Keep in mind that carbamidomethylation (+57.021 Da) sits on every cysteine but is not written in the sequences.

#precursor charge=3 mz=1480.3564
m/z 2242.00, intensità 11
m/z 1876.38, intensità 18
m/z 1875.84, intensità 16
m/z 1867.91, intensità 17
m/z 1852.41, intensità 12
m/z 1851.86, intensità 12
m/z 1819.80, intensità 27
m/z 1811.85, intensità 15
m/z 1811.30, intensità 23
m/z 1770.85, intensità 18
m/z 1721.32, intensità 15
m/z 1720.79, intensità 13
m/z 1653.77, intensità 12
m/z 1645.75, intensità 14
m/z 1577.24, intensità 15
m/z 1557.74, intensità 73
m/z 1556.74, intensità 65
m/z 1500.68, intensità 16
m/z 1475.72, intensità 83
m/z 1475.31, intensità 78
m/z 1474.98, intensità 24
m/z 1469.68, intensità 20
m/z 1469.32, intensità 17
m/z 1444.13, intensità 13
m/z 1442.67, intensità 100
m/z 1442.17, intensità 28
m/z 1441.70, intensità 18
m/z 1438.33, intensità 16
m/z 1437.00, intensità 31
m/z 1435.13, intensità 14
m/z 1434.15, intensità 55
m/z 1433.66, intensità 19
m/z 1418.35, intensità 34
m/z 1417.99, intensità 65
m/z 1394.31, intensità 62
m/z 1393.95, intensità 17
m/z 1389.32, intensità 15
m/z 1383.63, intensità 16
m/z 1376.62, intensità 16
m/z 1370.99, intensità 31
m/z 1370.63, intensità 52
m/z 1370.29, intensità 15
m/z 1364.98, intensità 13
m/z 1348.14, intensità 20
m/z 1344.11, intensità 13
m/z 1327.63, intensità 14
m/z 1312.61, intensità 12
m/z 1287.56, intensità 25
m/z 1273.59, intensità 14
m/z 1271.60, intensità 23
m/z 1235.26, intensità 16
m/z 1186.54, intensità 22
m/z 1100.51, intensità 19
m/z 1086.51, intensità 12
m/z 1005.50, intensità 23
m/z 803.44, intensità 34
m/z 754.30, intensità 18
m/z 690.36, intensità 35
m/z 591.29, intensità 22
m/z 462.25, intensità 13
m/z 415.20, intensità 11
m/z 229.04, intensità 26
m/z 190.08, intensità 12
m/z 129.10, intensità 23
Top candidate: KFWEVISDEHGIDPTGSYHGDSDLQLERINVYYNEAAGN
Confidence: probable, 90%
Modifications: none
Chemical formula: C196H284N52O67
Calculated mass: 4438.0414 Da
Backbone bonds with an ion: 11 of 38
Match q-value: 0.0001
From protein: Tubulin beta-2A chain (TUBB2A, Q13885)
Assigned peaks: 190.08 -> y2, 462.25 -> b3, 591.29 -> b4, 690.36 -> b5, 803.44 -> b6, 1005.50 -> b8, 1271.60 -> b10, 1433.66 -> y26-NH3++, 1434.15 -> y26-NH3++ 13C, 1441.70 -> b12, 1442.17 -> y26++, 1556.74 -> b13, 1557.74 -> b13 13C, 1653.77 -> b14, 1811.85 -> b16

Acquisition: The material is from Homo sapiens. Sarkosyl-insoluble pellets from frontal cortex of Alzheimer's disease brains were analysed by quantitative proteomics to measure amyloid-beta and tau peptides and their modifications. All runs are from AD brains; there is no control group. Recorded for this sample: material: frontal cortex; clinical group: Alzheimer's disease. Digestion protease: Lys-N. Peptides were fragmented with HCD and the spectra were recorded on Orbitrap Eclipse.